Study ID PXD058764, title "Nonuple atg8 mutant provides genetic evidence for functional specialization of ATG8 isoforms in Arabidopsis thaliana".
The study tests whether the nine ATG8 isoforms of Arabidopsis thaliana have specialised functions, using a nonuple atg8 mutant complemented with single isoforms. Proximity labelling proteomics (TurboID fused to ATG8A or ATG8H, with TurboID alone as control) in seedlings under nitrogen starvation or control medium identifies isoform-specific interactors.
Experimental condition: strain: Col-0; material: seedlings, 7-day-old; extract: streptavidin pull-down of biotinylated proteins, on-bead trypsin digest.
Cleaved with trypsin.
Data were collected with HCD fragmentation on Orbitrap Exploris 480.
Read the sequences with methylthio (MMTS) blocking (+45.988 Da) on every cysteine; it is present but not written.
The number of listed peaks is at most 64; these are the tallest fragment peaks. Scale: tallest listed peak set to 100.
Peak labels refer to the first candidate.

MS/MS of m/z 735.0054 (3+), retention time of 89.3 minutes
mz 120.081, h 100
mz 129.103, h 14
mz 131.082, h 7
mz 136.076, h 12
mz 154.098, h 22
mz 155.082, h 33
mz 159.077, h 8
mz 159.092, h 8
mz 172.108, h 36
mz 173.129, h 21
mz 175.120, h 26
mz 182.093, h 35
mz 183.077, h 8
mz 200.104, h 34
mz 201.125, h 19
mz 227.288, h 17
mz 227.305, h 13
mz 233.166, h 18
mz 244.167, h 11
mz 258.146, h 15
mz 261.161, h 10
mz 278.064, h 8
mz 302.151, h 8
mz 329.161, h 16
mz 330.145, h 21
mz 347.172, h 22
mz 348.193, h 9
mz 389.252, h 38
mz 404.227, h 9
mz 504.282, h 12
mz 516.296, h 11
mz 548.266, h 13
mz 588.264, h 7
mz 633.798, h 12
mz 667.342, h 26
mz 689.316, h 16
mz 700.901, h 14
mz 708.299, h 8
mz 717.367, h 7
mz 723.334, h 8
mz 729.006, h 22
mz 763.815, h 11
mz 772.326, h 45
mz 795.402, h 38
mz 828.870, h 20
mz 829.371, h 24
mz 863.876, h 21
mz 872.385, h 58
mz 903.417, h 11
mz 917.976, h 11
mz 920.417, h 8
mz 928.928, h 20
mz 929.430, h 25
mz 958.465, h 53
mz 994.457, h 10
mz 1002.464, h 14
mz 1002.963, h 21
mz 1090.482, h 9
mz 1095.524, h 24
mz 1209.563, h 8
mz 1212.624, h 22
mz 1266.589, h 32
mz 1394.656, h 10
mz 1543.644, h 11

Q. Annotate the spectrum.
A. 175.120 y1 | 389.252 y3 | 504.282 y4 | 667.342 y5 | 795.402 y6 | 958.465 y7 | 1095.524 y8 | 548.266 y8²⁺ | 1209.563 y9 | 1266.589 y10 | 633.798 y10²⁺ | 1394.656 y11 | 1543.644 y12 | 772.326 y12²⁺ | 828.870 y13²⁺ | 872.385 y14²⁺ | 928.928 y15²⁺ | 1002.464 y16²⁺ | 200.104 b2 | 347.172 b3 | 994.457 b9 | 689.316 y11-NH3²⁺ | 763.815 y12-NH3²⁺ | 863.876 y14-NH3²⁺ | 182.093 b2-H2O | 183.077 b2-NH3 | 329.161 b3-H2O | 330.145 b3-NH3 | 1090.482 b10-H2O | 172.108 a2 | 729.006 prec-H2O³⁺ | 173.129 int(LS-CO) | 201.125 int(LS) | 233.166 int(FL-CO) | 261.161 int(FL) | 278.064 int(CQ) | 348.193 int(FLS) | 120.081 immonium F | 136.076 immonium Y | 829.371 y13²⁺ M+1 | 929.430 y15²⁺ M+1 | 1002.963 y16²⁺ M+1

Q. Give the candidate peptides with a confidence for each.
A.
1. QAFLSLCQGNHYQYDTLR - near certain

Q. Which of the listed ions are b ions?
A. b2, b3 and b9.

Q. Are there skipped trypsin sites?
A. Missed sites: 0.

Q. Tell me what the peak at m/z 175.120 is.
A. m/z 175.120 = y1; the last residue (R), charge 1+.

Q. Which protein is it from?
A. Histone acetyltransferase HAC5 (HAC5, Q9LE42), residues 1462 to 1479; it is shared, with other genes numbering 10.